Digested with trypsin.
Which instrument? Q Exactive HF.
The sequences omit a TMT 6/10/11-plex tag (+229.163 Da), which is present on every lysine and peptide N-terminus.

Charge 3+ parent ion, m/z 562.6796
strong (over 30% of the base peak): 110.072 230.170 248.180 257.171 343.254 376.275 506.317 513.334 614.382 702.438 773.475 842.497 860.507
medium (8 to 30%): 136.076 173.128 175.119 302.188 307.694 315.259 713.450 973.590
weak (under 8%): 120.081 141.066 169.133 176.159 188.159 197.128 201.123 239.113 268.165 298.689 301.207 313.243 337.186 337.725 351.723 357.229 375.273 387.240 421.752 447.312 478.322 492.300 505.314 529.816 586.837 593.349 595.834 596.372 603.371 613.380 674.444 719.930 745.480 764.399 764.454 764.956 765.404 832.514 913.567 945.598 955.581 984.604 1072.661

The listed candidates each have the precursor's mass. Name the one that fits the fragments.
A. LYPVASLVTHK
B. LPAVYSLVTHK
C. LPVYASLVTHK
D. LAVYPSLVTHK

Pick A, LYPVASLVTHK.

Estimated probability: 99%
What each peak is: 506.317 (b(2)), 376.275 (y(1)), 614.382 (y(3)), 230.170 (whole tag), 513.334 (y(2)), 860.507 (b(6)), 257.171 (y(2)(2+)), 702.438 (b(4)), 110.072 (imm H), 842.497 (b(6)-18), 773.475 (b(5)), 343.254 (b(1)), 307.694 (y(3)(2+)), 713.450 (y(4)), 136.076 (imm Y), 973.590 (b(7)), 315.259 (a(1)), 173.128 (int. SL-28), 201.123 (int. SL), 674.444 (a(4)), 832.514 (a(6)), 478.322 (a(2)), 955.581 (b(7)-18), 239.113 (int. TH), 603.371 (b(3)), 1072.661 (b(8)), 913.567 (y(6)), 945.598 (a(7)), 745.480 (a(5)), 596.372 (y(3)-18), 298.689 (y(3)-18(2+)), 268.165 (int. PVA), 169.133 (int. PV-28), 357.229 (y(4)(2+)), 984.604 (y(7)), 197.128 (int. PV)